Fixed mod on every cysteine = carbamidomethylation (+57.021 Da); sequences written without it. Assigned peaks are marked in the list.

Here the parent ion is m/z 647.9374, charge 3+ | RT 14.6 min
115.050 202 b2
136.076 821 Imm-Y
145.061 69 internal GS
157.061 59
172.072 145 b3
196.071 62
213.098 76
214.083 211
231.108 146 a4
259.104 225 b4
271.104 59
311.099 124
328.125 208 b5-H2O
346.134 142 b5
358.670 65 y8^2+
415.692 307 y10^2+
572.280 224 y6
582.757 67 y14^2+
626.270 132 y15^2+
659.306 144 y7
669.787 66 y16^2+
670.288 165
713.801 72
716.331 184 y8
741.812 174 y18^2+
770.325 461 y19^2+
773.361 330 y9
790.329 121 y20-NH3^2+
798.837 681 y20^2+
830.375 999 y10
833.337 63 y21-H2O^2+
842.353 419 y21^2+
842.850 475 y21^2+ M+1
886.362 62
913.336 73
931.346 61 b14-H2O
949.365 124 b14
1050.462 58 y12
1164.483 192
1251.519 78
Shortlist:
1) GGGSSGGGSSSGGGYGGGSSSGGHK (very high, 99%)
Bonds covered: 16 of 24
Source protein: Keratin, type I cytoskeletal 10 (KRT10, P13645)
Protein positions: 543-567
Organism: Homo sapiens
Neutral mass: 1940.790 Da

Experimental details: This sample is of Homo sapiens origin. Recorded for this sample: material: colorectal tissue, microdissected cells (FFPE); clinical group: adenoma. Fragmentation used: HCD.